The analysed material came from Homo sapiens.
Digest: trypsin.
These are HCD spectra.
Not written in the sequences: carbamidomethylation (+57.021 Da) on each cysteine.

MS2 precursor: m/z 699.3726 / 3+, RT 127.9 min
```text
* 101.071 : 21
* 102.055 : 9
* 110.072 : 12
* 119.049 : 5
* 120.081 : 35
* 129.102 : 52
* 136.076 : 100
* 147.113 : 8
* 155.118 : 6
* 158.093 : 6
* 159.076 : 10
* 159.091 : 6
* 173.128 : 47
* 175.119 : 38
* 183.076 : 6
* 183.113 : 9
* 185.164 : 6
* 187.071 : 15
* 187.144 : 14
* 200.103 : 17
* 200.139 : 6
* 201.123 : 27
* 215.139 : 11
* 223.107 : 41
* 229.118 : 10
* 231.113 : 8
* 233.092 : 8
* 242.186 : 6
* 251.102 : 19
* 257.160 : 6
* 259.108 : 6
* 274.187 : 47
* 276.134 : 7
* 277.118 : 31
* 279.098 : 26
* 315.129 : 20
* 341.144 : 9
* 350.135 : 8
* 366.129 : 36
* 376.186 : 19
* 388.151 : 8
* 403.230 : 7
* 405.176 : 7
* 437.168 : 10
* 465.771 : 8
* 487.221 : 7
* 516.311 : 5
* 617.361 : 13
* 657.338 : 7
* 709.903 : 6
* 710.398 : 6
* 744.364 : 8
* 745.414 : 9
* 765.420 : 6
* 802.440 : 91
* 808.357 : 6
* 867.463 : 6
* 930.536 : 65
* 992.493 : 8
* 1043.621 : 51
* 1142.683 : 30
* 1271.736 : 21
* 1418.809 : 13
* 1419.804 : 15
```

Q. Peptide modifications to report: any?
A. No reportable modification.

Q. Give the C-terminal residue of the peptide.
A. Arginine (R)

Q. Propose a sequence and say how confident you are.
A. ISYDAQFEVIKGQTIEVR
ID confidence: 99%

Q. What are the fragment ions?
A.
101.07 → imm. Q
102.06 → imm. E
120.08 → imm. F
136.08 → imm. Y
158.09 → y1-NH3+
159.08 → int. DA-CO
173.13 → a2+
175.12 → y1+
183.11 → b2-H2O+
187.07 → int. DA
187.14 → int. TI-CO
200.10 → int. AQ
201.12 → b2+
215.14 → int. TI
223.11 → int. SY-CO
229.12 → int. EV
233.09 → int. SY-H2O
242.19 → int. IK
251.10 → int. SY
257.16 → y2-NH3+
259.11 → int. FE-H2O
274.19 → y2+
276.13 → int. QF
277.12 → int. FE
279.10 → int. YD
315.13 → int. DAQ
350.14 → int. YDA
366.13 → int. SYD
376.19 → int. FEV
403.23 → y3+
405.18 → int. QFE
437.17 → int. SYDA
465.77 → y8++
516.31 → y4+
617.36 → y5+
709.90 → y12++
710.40 → y12++ isotope
745.41 → y6+
765.42 → y13-NH3++
802.44 → y7+
808.36 → b7-NH3+
930.54 → y8+
1043.62 → y9+
1142.68 → y10+
1271.74 → y11+
1418.81 → y12+
1419.80 → y12+ isotope

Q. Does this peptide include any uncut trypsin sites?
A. 1, located after K11.

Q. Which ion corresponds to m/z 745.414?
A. The peak at m/z 745.414 is the ion y6+, which here means the last 6 residues (QTIEVR), charge 1+.

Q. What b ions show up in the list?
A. b2.

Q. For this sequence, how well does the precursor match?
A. Referenced to the computed m/z of 699.3723, the error is +0.5 ppm.